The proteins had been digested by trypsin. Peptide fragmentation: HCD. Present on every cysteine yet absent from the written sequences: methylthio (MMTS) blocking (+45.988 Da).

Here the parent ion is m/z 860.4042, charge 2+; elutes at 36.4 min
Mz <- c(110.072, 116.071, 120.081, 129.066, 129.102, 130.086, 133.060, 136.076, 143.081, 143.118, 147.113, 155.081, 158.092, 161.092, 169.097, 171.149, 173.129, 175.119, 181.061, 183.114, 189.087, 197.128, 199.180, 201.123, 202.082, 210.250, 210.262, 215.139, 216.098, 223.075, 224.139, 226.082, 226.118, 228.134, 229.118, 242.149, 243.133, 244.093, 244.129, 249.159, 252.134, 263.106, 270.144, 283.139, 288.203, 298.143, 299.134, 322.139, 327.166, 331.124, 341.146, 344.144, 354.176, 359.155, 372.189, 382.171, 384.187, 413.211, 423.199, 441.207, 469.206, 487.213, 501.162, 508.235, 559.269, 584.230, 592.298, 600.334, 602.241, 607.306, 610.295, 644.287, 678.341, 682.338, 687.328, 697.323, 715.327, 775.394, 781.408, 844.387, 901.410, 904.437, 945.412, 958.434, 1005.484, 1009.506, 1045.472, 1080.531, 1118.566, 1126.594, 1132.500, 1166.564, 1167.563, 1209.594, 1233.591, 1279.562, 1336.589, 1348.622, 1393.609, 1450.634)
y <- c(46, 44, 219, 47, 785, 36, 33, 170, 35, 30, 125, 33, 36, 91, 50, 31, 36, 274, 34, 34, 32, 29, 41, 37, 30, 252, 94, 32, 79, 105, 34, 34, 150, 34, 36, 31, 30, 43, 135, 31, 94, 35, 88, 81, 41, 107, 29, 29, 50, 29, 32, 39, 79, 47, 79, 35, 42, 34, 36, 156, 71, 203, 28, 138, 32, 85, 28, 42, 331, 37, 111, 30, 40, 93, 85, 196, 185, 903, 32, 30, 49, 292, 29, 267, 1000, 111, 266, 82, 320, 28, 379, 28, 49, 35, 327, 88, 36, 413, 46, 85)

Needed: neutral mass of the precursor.
Take the m/z, subtract 1.00728, multiply what remains by 2, and you get 1718.794 Da.

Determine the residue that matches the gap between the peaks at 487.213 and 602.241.
For a gap of 115.028, the match is aspartate (D), with residue mass 115.027.

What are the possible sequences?
AGDKDDITEPAVCALR (99%)

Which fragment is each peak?
175.119 (y1); 288.203 (y2); 508.235 (y4); 607.306 (y5); 678.341 (y6); 775.394 (y7); 904.437 (y8); 1005.484 (y9); 1118.566 (y10); 1233.591 (y11); 1348.622 (y12); 129.066 (b2); 244.093 (b3); 372.189 (b4); 487.213 (b5); 602.241 (b6); 715.327 (b7); 945.412 (b9); 158.092 (y1-NH3); 226.082 (b3-H2O); 354.176 (b4-H2O); 469.206 (b5-H2O); 584.230 (b6-H2O); 216.098 (a3); 687.328 (a7); 169.097 (internal PA); 197.128 (internal IT-H2O); 201.123 (internal DI-CO); 215.139 (internal IT); 229.118 (internal DI); 244.129 (internal DK); 344.144 (internal DDI); 359.155 (internal DKD)

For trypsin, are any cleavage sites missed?
The missed-cleavage count is 1, with no cut after K4.

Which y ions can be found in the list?
y1, y2, y4, y5, y6, y7, y8, y9, y10, y11 and y12.

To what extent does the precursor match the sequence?
The theoretical m/z is 860.4057, which gives an error of -1.7 ppm.